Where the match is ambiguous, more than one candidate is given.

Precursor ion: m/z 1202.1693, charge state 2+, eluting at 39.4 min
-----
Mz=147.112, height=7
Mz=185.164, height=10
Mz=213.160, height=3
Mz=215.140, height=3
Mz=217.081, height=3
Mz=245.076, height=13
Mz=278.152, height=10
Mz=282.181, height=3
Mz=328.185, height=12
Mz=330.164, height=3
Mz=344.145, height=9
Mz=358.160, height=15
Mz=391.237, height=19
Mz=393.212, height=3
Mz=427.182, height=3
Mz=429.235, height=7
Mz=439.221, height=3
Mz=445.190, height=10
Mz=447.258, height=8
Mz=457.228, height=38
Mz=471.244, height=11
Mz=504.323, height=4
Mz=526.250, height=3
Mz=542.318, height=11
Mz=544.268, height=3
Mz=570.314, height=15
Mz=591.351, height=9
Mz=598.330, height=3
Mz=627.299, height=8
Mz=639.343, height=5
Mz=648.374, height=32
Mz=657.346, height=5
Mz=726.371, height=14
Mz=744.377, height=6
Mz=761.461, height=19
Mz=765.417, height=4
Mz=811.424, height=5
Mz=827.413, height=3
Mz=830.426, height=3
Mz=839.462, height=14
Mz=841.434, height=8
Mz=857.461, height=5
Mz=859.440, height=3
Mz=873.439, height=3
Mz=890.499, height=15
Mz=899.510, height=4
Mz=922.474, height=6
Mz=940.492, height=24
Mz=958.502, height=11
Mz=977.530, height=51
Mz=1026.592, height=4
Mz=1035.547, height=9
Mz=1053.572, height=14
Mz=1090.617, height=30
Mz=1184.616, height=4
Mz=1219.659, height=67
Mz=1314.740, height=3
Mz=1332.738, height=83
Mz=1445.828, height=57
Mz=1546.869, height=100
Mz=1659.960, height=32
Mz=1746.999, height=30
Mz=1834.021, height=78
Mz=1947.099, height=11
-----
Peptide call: LVDEISSLTLLEISELGSIIMK 0.99
Precursor error: +0.4 ppm
Intensity explained: 89%
Neutral mass: 2402.324 Da
Fragment annotation:
147.112  y1
185.164  a2
213.160  b2
215.140  int LT
217.081  int SE
245.076  int DE
278.152  y2
328.185  b3
330.164  int EIS
344.145  int VDE
358.160  int DEI
391.237  y3
429.235  a4
439.221  b4-H2O
445.190  int DEIS
457.228  b4
504.323  y4
542.318  a5
570.314  b5
591.351  y5
639.343  b6-H2O
648.374  y6
657.346  b6
726.371  b7-H2O
744.377  b7
761.461  y7
765.417  y14-NH3 2+
857.461  b8
890.499  y8
940.492  b9-H2O
958.502  b9
977.530  y9
1053.572  b10-H2O
1090.617  y10
1219.659  y11
1314.740  y12-H2O
1332.738  y12
1445.828  y13
1546.869  y14
1659.960  y15
1746.999  y16
1834.021  y17
1947.099  y18

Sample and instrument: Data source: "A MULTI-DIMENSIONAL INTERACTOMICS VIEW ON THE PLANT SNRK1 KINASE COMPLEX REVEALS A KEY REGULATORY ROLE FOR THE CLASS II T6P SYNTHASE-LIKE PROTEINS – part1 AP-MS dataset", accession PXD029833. The specimen is from Arabidopsis thaliana. The protease used was trypsin.